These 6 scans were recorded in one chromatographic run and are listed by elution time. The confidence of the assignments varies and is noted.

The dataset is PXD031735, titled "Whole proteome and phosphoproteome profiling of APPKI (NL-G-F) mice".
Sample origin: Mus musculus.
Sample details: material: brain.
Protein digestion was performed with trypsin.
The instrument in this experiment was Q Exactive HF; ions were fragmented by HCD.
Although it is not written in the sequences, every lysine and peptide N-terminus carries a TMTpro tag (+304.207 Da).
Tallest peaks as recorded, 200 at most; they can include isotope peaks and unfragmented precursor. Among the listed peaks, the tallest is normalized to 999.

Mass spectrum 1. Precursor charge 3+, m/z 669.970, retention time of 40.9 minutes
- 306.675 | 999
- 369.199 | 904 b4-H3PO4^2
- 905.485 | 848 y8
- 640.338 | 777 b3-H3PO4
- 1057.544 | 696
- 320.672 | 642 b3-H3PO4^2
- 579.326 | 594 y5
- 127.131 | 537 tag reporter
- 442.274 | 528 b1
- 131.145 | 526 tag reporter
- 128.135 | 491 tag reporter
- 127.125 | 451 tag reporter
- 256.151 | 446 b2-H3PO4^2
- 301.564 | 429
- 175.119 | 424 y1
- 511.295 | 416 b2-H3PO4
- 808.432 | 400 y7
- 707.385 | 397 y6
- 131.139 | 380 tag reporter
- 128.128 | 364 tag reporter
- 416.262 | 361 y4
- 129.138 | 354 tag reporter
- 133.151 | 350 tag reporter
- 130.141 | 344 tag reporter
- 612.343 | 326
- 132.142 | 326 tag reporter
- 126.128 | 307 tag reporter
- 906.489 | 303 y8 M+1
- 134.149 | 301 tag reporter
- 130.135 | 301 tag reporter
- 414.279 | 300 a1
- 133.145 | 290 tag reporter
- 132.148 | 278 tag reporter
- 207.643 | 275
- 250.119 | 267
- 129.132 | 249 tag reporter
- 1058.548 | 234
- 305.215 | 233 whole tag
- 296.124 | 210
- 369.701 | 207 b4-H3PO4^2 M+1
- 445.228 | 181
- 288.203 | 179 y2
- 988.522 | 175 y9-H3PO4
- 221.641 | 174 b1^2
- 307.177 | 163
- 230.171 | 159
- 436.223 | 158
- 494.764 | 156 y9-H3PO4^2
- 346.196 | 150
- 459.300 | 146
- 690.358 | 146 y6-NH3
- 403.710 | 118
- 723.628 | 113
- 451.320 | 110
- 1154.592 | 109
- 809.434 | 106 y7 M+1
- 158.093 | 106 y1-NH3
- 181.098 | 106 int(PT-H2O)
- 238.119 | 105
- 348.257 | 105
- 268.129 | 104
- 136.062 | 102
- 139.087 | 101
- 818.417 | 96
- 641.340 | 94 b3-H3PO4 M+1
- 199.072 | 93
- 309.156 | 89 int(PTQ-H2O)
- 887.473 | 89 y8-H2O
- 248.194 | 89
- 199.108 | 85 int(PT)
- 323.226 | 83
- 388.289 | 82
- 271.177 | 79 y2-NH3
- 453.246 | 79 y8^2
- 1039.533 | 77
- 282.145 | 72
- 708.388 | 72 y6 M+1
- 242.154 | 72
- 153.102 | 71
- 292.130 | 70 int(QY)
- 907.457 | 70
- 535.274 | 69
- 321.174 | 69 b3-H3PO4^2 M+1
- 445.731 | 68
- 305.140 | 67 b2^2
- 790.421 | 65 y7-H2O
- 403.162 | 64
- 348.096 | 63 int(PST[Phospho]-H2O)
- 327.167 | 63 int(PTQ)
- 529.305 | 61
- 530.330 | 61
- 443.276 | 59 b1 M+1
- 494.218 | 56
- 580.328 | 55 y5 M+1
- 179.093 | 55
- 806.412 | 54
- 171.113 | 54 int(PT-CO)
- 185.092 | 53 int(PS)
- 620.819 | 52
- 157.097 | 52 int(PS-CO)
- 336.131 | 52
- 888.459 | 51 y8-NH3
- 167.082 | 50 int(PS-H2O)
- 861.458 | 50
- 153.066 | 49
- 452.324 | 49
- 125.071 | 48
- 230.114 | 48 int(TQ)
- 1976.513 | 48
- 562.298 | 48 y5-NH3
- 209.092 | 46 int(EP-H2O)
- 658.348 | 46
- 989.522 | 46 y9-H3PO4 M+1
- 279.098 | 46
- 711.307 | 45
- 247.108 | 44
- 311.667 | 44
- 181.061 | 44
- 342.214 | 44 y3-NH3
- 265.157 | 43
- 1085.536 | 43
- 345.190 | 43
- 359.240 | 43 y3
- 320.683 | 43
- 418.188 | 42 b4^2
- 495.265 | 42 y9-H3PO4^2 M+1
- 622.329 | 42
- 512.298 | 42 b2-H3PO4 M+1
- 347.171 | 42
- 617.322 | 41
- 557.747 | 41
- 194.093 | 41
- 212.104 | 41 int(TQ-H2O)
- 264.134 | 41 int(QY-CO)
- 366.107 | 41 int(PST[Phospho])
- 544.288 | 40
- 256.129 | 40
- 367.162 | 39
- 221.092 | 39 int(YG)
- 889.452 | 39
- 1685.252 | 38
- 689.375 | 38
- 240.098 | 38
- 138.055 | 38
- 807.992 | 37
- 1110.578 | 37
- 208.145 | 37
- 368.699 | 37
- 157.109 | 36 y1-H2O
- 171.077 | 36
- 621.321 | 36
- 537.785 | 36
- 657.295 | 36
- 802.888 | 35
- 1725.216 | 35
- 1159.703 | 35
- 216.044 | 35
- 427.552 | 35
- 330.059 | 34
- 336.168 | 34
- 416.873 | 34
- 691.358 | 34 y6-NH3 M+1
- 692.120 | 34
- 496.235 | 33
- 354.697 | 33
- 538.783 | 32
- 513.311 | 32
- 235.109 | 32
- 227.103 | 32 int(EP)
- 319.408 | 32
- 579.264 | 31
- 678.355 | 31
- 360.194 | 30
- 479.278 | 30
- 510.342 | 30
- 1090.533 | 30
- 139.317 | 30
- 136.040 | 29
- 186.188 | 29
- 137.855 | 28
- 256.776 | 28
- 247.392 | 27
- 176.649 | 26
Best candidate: HS[Phospho]EPST[Phospho]PTQYGALR 0.98
Elemental formula: C74[13C]7H129N21[15N]2O32P2
Taxon: Mus musculus
Order not shown by the fragments: E3-P4, S5-T6

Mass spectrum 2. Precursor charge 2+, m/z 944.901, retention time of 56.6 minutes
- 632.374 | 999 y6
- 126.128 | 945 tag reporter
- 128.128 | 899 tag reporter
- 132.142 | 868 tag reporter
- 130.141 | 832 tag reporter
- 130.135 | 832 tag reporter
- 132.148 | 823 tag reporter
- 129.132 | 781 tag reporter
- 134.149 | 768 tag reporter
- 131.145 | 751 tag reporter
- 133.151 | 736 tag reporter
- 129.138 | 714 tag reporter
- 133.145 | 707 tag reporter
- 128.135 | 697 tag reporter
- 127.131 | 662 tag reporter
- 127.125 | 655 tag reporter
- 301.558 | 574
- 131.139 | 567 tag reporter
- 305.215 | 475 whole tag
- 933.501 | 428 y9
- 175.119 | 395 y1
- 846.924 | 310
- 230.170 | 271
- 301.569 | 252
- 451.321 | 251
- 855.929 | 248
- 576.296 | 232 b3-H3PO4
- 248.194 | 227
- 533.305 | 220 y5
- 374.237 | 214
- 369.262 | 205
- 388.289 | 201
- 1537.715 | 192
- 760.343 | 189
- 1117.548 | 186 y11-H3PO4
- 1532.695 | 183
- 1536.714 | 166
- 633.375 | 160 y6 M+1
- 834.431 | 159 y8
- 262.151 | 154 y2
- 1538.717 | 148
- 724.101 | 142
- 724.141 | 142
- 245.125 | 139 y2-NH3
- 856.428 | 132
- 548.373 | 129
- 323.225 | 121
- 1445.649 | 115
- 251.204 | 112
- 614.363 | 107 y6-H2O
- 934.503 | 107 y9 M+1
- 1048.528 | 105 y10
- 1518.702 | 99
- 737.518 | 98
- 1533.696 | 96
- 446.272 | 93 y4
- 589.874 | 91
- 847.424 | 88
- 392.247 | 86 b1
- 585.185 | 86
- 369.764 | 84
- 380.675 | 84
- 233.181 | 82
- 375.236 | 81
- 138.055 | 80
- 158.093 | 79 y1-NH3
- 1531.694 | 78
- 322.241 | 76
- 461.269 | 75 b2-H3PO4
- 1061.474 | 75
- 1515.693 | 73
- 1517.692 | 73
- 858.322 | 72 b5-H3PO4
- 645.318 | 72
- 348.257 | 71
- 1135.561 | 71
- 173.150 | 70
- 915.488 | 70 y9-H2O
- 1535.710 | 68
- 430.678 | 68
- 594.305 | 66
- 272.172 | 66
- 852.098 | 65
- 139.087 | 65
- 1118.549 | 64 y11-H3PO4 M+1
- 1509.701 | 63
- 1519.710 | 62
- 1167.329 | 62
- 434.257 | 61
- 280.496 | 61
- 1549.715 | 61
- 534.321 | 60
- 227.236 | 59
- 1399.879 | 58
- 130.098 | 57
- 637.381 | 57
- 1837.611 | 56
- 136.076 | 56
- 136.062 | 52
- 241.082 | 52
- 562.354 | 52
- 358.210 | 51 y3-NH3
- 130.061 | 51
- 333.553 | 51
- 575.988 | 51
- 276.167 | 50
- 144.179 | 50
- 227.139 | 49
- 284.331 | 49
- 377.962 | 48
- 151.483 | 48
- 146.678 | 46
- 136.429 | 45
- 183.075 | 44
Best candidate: SS[Phospho]DS[Phospho]DVSDVSAISR 0.85 / S[Phospho]SDS[Phospho]DVSDVSAISR 0.10
Same sequence; the site is what is uncertain.
Elemental formula: C63[13C]7H120N18[15N]2O36P2
Taxon: Mus musculus
Order not shown by the fragments: S2-S4, S7-D8, A11-I12

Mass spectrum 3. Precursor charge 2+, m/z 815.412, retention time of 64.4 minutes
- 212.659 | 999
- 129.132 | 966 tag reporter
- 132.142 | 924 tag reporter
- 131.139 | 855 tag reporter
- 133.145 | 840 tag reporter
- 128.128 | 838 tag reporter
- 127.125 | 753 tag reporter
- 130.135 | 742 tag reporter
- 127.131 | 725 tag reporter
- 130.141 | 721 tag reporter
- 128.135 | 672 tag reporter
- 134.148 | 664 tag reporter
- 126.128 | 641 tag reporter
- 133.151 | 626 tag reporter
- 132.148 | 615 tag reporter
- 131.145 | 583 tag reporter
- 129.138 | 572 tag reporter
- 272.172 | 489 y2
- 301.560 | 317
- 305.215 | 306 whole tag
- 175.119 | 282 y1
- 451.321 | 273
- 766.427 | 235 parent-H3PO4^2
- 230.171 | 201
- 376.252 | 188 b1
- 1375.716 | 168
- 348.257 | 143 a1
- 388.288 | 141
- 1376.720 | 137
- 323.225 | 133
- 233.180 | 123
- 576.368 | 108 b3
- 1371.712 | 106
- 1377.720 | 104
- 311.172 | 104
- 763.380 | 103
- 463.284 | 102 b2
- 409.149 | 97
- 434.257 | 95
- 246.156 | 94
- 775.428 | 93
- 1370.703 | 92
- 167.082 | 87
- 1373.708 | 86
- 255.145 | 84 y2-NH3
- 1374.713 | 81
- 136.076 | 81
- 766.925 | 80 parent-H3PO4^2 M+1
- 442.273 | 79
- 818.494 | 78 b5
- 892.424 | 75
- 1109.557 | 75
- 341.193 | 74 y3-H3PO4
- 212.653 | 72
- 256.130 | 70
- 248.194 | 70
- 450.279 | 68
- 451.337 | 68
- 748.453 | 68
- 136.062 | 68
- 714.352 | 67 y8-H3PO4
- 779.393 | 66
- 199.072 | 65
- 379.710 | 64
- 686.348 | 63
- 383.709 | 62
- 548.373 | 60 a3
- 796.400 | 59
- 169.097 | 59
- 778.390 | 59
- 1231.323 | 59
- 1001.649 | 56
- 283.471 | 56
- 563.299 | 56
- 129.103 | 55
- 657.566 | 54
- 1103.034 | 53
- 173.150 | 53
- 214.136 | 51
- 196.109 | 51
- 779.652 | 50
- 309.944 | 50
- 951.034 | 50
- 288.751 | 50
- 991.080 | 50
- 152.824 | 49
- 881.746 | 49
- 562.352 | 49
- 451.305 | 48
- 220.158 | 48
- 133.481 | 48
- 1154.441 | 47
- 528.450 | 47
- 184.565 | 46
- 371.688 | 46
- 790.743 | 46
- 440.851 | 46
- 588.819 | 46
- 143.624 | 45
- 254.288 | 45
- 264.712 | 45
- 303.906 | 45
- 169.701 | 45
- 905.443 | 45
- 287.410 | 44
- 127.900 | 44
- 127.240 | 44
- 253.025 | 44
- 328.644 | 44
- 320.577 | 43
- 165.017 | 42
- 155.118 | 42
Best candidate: ASLLESSAAGS[Phospho]PR 0.90
Elemental formula: C59[13C]7H114N17[15N]2O26P
Taxon: Mus musculus
Order not shown by the fragments: L4-E5, S6-S11

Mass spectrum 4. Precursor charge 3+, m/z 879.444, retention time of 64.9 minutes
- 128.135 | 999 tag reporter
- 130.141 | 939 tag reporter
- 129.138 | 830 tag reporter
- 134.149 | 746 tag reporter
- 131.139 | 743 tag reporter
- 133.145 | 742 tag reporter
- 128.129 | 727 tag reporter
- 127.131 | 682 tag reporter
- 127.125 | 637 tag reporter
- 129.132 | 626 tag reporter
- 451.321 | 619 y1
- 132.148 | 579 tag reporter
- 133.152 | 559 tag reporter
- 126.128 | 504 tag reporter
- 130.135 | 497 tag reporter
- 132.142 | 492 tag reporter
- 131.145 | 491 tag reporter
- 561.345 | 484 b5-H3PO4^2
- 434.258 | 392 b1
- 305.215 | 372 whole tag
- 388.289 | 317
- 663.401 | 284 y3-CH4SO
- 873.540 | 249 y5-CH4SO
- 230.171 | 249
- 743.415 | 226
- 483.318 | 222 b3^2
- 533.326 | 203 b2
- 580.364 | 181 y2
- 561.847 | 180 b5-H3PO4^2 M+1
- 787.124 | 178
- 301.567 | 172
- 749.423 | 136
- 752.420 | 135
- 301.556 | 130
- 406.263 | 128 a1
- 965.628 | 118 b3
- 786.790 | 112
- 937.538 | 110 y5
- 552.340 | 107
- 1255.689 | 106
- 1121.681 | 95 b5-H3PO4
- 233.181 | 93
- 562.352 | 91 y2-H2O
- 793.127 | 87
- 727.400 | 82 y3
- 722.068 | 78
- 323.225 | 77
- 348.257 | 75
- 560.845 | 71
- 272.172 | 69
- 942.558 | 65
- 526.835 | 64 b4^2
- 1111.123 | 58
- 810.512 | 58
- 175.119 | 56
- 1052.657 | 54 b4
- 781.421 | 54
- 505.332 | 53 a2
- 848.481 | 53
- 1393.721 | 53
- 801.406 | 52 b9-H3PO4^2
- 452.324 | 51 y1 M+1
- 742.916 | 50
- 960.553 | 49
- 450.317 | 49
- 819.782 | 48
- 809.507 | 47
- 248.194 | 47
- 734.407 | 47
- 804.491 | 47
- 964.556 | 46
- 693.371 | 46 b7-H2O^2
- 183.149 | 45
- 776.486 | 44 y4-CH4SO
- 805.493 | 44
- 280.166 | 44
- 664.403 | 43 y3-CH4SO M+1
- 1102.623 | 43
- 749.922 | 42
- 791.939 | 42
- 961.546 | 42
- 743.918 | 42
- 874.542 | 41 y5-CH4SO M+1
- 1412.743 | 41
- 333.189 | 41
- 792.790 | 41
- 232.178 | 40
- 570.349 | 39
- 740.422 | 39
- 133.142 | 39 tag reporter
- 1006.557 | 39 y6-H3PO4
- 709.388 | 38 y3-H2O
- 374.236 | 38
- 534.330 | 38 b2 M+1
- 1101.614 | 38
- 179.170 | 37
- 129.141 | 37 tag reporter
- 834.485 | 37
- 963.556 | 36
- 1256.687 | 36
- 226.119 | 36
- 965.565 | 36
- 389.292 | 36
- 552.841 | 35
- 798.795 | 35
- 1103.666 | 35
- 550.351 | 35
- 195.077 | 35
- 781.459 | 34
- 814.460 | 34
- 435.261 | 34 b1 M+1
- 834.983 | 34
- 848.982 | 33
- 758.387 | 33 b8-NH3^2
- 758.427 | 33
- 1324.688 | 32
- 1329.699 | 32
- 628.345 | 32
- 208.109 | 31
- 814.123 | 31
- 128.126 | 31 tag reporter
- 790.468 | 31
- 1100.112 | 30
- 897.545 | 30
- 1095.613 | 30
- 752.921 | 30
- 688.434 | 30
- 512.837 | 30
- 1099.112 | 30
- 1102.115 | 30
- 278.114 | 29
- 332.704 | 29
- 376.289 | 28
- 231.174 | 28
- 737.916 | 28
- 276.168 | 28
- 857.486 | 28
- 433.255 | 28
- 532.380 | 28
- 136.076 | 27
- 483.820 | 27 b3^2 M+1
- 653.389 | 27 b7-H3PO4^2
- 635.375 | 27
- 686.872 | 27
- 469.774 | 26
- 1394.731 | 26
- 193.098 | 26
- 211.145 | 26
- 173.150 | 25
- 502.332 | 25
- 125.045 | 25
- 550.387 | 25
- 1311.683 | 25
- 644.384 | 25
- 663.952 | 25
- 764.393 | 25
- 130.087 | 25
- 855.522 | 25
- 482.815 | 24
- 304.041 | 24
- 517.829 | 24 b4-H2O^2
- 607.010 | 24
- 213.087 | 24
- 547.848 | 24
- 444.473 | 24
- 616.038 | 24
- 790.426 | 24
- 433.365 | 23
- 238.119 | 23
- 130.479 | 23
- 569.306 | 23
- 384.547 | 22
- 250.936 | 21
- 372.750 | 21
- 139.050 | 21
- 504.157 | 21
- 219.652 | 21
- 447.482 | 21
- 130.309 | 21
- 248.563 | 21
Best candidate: EVKSS[Phospho]PSES[Phospho]PLM[Oxidation]EK 0.85 / EVKSS[Phospho]PS[Phospho]ESPLM[Oxidation]EK 0.10
Same sequence; the site is what is uncertain.
Elemental formula: C89[13C]21H187N19[15N]6O41P2S
Taxon: Mus musculus
Order not shown by the fragments: S5-S9, P10-L11

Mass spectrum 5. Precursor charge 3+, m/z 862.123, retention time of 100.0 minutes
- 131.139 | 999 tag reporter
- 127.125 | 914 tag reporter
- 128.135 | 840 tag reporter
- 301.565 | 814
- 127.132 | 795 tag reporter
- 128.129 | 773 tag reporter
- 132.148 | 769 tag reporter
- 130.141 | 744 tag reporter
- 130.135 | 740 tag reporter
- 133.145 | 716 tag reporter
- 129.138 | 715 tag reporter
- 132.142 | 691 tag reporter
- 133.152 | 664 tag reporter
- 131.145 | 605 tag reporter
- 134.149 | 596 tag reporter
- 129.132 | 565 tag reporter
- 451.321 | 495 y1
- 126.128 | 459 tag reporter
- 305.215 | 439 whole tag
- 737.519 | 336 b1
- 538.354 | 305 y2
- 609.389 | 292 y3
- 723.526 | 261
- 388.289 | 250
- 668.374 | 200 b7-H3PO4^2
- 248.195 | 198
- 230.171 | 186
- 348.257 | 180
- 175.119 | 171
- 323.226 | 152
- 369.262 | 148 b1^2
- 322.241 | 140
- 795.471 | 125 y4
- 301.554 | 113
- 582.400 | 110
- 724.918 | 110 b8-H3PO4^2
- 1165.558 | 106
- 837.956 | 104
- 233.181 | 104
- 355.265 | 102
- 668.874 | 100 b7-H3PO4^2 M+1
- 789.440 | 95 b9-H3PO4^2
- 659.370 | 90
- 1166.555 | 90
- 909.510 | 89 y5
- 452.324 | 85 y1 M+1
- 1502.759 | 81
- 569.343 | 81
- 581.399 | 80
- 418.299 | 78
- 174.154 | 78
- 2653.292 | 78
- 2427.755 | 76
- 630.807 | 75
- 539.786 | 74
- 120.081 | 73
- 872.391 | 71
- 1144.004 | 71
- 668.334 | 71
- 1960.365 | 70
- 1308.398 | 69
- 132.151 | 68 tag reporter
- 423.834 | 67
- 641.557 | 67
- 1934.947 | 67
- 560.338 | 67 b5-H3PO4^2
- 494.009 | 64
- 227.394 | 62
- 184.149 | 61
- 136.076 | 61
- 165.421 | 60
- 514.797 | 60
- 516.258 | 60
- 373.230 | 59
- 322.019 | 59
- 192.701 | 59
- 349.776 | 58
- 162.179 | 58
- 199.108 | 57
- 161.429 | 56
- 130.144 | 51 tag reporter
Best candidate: KPSS[Phospho]ETDIENWASK 0.35 / KPSSET[Phospho]DIENWASK 0.35 / KPS[Phospho]SETDIENWASK 0.30
Same sequence; the site is what is uncertain.
Taxon: Mus musculus

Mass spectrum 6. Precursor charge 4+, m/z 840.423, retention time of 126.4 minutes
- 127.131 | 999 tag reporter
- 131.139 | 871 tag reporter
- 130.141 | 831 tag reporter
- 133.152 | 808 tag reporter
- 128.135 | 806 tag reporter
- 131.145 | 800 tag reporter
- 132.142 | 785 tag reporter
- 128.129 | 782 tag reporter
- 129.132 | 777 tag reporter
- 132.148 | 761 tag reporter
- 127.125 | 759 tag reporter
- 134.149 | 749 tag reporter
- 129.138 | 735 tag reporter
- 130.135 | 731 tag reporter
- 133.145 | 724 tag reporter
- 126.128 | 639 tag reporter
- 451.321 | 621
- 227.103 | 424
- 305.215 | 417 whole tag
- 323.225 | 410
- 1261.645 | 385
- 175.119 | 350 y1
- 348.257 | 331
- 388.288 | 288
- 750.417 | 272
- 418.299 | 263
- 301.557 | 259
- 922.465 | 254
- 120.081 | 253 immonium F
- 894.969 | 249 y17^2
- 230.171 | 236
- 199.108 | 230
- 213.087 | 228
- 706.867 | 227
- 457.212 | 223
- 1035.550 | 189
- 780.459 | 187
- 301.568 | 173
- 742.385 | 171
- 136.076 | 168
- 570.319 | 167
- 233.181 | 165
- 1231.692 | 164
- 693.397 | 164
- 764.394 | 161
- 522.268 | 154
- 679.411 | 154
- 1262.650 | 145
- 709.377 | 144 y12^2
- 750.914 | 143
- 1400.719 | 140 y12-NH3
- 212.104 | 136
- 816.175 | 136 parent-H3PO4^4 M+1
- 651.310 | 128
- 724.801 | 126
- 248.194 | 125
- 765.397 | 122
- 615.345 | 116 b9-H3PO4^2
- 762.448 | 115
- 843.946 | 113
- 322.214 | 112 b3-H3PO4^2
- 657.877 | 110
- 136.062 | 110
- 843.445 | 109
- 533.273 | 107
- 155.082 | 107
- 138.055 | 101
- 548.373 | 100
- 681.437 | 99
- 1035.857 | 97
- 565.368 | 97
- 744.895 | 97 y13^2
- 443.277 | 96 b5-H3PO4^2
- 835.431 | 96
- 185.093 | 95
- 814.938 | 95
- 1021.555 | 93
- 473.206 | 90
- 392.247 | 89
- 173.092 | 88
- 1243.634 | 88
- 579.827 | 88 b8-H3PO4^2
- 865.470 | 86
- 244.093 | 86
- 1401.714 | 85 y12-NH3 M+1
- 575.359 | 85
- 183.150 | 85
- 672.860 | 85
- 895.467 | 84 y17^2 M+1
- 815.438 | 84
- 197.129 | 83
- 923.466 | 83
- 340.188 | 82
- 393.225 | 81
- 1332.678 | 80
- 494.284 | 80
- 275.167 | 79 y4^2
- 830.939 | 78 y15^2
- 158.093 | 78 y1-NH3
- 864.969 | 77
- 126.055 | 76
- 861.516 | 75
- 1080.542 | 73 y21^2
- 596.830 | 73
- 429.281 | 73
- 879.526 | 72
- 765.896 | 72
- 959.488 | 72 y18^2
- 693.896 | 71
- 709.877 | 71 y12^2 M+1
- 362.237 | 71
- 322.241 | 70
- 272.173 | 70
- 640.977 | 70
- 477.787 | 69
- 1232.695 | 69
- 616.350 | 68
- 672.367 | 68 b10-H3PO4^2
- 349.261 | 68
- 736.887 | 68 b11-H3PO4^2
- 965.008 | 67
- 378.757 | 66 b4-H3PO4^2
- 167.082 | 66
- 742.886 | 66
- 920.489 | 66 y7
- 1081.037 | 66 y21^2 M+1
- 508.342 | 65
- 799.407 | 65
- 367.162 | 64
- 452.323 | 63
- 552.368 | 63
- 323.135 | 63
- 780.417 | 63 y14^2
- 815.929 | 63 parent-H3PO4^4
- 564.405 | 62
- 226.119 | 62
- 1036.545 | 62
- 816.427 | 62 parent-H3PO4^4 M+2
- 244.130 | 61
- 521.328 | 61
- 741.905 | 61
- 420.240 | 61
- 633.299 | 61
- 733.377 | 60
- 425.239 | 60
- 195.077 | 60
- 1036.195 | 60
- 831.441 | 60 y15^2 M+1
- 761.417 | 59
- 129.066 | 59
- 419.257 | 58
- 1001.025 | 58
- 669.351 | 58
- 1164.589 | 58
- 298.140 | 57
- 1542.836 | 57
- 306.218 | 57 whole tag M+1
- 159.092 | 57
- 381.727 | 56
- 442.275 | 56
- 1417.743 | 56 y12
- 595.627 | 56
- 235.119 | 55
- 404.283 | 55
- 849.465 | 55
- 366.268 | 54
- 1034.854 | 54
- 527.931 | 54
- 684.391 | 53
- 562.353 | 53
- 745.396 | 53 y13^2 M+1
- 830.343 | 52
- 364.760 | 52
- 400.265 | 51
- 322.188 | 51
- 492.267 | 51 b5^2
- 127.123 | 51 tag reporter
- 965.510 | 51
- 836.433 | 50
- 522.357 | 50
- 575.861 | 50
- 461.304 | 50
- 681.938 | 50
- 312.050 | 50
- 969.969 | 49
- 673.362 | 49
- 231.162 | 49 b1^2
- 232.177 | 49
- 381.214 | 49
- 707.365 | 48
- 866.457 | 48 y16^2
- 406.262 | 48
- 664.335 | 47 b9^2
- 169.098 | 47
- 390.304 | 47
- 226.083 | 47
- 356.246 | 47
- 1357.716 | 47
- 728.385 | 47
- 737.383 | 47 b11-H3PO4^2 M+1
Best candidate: RLS[Phospho]LESEGANEGATAAPELSALEEAFRR 0.98
Elemental formula: C133[13C]7H230N39[15N]2O52P
Taxon: Mus musculus
Order not shown by the fragments: L2-E5, S6-E7, G8-A9, P17-A21, L22-E24, A25-R27